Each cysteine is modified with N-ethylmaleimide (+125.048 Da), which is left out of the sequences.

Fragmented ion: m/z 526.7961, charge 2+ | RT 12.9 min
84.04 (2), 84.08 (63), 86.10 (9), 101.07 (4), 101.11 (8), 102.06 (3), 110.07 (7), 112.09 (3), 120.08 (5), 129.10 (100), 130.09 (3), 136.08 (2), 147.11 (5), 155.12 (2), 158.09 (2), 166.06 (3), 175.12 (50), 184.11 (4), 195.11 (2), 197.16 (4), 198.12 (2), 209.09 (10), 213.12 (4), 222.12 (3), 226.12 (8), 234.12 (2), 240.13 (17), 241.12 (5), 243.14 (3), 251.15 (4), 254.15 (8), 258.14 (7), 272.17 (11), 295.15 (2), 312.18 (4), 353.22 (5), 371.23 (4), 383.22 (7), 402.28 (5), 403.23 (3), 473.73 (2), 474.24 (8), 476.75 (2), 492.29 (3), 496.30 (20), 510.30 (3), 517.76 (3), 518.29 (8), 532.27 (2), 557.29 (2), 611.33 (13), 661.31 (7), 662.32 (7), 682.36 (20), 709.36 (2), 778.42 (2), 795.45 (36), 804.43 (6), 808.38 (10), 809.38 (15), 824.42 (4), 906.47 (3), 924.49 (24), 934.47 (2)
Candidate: KELADIAHR, 99%
Formula: C45H77N15O14 | Monoisotopic mass: 1051.5774 Da | Precursor error: +0.2 ppm | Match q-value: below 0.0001
Assignments: 175.12 [y1] | 312.18 [y2] | 383.22 [y3] | 496.30 [y4] | 611.33 [y5] | 682.36 [y6] | 795.45 [y7] | 924.49 [y8] | 258.14 [b2] | 371.23 [b3] | 557.29 [b5] | 158.09 [y1-NH3] | 295.15 [y2-NH3] | 778.42 [y7-NH3] | 906.47 [y8-H2O] | 240.13 [b2-H2O] | 241.12 [b2-NH3] | 353.22 [b3-H2O] | 213.12 [b4-NH3(2+)] | 101.11 [a1] | 518.29 [parent-NH3(2+)] | 84.04 [imm(E-H2O)] | 84.08 [imm(K-NH3)] | 86.10 [imm(L/I)] | 102.06 [imm(E)] | 110.07 [imm(H)] | 112.09 [imm(R-NH3)]
Apparently also in the isolation window: NKFEEVER (2+), giving 403.23 [y3] | 532.27 [y4] | 661.31 [y5] | 808.38 [y6]

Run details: Derived from Rattus norvegicus. Recorded for this sample: material: cardiac mitochondria; treatment: ex vivo ischemia-reperfusion; medium: hyperglycemic Krebs-Henseleit buffer. The sample was digested using trypsin. Note that the instrument was Q Exactive HF.